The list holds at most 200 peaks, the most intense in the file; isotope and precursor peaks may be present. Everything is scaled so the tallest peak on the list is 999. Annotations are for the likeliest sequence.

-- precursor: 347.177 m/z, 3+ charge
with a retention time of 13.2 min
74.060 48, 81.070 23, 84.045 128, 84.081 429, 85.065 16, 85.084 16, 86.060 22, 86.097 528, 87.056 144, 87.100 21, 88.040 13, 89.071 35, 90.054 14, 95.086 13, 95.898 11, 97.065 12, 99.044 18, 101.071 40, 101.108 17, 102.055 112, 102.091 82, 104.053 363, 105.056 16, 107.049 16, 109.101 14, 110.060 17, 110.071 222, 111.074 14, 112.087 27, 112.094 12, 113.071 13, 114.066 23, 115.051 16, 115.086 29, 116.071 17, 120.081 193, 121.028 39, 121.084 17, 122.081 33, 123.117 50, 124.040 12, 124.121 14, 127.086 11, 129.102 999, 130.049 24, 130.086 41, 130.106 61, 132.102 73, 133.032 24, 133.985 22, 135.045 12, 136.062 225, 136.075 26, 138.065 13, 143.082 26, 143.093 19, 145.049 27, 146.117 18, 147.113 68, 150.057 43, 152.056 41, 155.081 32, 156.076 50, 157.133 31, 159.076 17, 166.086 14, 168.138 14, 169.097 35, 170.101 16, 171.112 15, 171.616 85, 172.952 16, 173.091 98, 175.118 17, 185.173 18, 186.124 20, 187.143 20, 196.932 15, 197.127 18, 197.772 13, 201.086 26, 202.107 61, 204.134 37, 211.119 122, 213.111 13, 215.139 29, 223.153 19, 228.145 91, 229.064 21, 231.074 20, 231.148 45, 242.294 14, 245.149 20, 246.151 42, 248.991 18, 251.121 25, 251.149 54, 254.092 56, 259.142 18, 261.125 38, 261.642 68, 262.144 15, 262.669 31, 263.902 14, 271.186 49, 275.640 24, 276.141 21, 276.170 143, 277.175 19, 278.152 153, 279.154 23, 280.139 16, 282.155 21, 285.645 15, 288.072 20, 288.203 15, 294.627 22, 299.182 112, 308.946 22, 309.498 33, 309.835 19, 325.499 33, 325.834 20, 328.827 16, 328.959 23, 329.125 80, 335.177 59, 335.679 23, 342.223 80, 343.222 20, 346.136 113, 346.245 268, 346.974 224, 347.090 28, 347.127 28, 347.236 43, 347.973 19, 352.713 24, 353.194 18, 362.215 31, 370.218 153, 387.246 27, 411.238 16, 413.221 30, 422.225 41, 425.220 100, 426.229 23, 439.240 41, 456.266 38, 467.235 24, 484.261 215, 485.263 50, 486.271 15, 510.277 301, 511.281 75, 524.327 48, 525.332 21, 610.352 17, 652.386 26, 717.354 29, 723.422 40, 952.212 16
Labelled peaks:
84.081,immonium K-NH3
85.084,immonium K-NH3 isotope
87.056,immonium N
101.108,immonium K
104.053,immonium M
105.056,immonium M isotope
112.087,immonium R-NH3
120.081,immonium F
121.084,immonium F isotope
150.057,y1
211.119,b2-NH3
213.111,y3++
228.145,b2
261.125,y2-NH3
271.186,a3
278.152,y2
279.154,y2 isotope
282.155,b3-NH3
299.182,b3
342.223,a4
353.194,b4-NH3
370.218,b4
413.221,int(RAAN)
425.220,y3
456.266,a5
467.235,b5-NH3
484.261,b5
485.263,b5 isotope
Proposed sequence: ARAANMFKM
Confidence in the match: 99%
Also possible: none close
Modified residues: none | Molecular formula: C44H74N14O11S2 | Calculated mass: 1038.5103 Da | From protein: Alpha-soluble NSF attachment protein (NAPA, P54920) | Protein positions: 46-54 | Organism: Homo sapiens | Precursor neutral mass: 1038.509 Da

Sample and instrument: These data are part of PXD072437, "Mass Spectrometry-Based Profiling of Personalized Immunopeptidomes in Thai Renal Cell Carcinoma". The material is from Homo sapiens. Conditions of this sample: material: kidney tumour tissue; clinical group: renal cell carcinoma; extract: HLA class I immunopeptides (W6/32 immunoprecipitation); fraction: 2. The experiment did not involve protease digestion of the sample. Measurements were performed with Q Exactive HF as the instrument.